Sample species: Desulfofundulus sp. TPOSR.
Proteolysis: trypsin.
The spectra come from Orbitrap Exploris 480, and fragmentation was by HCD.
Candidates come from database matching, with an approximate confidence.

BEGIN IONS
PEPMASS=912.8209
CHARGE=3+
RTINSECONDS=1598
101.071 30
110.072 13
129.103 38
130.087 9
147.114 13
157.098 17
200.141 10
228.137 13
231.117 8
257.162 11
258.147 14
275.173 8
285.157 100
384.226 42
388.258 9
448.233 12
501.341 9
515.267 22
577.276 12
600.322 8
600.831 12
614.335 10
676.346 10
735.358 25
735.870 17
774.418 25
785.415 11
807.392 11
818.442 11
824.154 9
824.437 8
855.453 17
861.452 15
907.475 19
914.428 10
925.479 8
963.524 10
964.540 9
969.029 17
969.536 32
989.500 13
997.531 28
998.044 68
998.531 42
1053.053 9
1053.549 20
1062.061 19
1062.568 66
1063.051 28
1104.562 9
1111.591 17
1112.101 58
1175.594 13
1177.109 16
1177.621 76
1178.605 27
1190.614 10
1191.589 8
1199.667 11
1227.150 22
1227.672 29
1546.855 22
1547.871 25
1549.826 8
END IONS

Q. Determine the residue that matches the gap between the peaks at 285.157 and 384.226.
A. gap=99.069; residue=valine (V); residue mass=99.068

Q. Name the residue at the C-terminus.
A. Lysine (K).

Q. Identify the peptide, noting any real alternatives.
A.
  GVQVMVEGPGHVPIHHVETTMLLQK | near certain

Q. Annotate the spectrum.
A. imm. Q = 101.071, imm. H = 110.072, a2 = 129.103, y1-NH3 = 130.087, y1 = 147.114, b2 = 157.098, VQ-CO internal = 200.141, VQ internal = 228.137, VM internal = 231.117, a3 = 257.162, y2-NH3 = 258.147, y2 = 275.173, b3 = 285.157, b4 = 384.226, y3 = 388.258, y4 = 501.341, b5 = 515.267, y10++ = 600.322, b6 = 614.335, y8 = 963.524, y17++ = 969.029, y17++ isotope = 969.536, y18++ = 997.531, b20++ = 1053.053, y19-NH3++ = 1053.549, y19++ = 1062.061, y20++ = 1111.591, y21++ = 1177.109, b12 = 1190.614, y10 = 1199.667, y13 = 1546.855, y13 isotope = 1547.871

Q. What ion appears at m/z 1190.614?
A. The ion b12 gives the peak at m/z 1190.614; it corresponds to the first 12 residues (GVQVMVEGPGHV), charge 1+.